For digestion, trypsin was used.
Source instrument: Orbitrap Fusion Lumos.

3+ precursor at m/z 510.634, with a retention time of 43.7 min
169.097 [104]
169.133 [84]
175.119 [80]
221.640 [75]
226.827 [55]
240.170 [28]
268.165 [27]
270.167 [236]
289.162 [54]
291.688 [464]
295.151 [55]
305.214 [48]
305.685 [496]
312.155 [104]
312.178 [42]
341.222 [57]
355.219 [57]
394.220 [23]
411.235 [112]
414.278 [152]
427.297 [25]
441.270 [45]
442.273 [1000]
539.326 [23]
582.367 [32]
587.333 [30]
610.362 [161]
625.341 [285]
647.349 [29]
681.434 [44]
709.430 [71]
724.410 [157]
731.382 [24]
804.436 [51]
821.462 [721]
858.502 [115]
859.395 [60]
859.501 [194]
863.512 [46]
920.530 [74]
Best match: [+304.2071]-HPAVPVDVVHR
ID confidence: 0.99
Modified residues: a TMTpro tag on the N-terminus
Molecular formula: C63[13C]7H113N19[15N]2O17
Intensity explained: 77%
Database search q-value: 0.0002
Measured neutral mass: 1528.880 Da
Ions assigned:
- y1, 175.119
- y2, 312.178
- y5, 625.341
- y6, 724.410
- y7, 821.462
- y7++, 411.235
- y8, 920.530
- b1, 442.273
- b1++, 221.640
- b2, 539.326
- b2++, 270.167
- b3, 610.362
- b3++, 305.685
- b4, 709.430
- b4++, 355.219
- y2-NH3, 295.151
- y3-NH3, 394.220
- y7-NH3, 804.436
- a1, 414.278
- a3, 582.367
- a4, 681.434
- internal PA, 169.097
- internal PAV, 268.165
- internal PVD, 312.155
- internal PVDVVH, 647.349
- whole tag, 305.214